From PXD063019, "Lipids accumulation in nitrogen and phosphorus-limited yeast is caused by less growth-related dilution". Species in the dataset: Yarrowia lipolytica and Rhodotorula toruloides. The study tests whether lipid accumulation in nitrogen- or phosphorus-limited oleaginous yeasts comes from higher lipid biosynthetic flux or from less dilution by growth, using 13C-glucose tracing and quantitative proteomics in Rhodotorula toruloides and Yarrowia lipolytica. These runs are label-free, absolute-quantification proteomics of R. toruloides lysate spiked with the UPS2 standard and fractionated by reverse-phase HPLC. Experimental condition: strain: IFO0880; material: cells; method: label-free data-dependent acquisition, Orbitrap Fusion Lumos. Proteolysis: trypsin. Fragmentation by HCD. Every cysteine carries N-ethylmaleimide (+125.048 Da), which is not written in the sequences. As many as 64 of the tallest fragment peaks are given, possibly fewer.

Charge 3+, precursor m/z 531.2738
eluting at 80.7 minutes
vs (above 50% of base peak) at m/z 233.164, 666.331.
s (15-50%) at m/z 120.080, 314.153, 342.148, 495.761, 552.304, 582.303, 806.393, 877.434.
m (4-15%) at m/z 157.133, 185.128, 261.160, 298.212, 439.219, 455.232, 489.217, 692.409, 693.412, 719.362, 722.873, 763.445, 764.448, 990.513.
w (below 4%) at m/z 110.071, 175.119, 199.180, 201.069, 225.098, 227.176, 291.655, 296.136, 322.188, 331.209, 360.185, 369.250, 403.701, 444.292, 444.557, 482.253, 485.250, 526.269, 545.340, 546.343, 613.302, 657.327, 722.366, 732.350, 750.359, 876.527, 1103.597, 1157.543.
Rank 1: FICLLASHPYFR (very high, 99%)
Modifications: only the fixed ones
Theoretical neutral mass: 1590.8017 Da
Explained intensity: 88%
Annotation:
ion	m/z
immonium H	110.071
immonium F	120.080
int(LA-CO)	157.133
y1+	175.119
int(LA)	185.128
int(LL-CO)	199.180
int(SH)	225.098
int(LL)	227.176
a2+	233.164
b2+	261.160
y4++	291.655
int(ASH)	296.136
int(LLA)	298.212
int(IC-CO)	314.153
y2+	322.188
int(IC)	342.148
y5++	360.185
y6++	403.701
y7++	439.219
y10+++	444.557
int(ICL)	455.232
y11+++	482.253
y3+	485.250
b3+	489.217
y8++	495.761
int(CLLA)	526.269
y9++	552.304
y4+	582.303
y10-H2O++	657.327
y10++	666.331
y5+	719.362
y11++	722.873
y6+	806.393
y7+	877.434
y8+	990.513
y9+	1103.597